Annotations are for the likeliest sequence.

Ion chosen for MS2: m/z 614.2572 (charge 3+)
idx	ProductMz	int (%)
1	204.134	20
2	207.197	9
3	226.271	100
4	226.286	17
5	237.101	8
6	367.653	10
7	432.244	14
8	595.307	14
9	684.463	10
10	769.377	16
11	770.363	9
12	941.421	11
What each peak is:
204.134,y2
432.244,y4
595.307,y5
769.377,y7
941.421,y9
Candidate: GGNDGGAEGGAGGDSSYVEGK
Probability: 90%
Modified residues: none | Formula: C72H109N23O34 | Calculated monoisotopic mass: 1839.7507 Da | Error: -0.5 ppm | Cleavages seen: 5 of 20 | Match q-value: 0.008 | Source protein: Uncharacterized protein (CHLRE_10g428200v5, A8IBU6) | Species: Chlamydomonas reinhardtii | Order not shown by the fragments: G1-G12, G13-D14, V18-E19, G20-K21

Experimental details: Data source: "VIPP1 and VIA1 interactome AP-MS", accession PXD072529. Species in the dataset: Synechocystis sp. PCC 6803 and Chlamydomonas reinhardtii. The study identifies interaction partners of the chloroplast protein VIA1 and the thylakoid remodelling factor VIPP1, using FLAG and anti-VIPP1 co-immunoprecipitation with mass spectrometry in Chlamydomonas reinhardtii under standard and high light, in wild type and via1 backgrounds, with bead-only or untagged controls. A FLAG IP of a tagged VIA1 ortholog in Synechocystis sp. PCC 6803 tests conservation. Sample details: extract: co-immunoprecipitation eluate, in-gel trypsin digest. The proteins were cleaved with trypsin. The spectra were recorded with HCD fragmentation.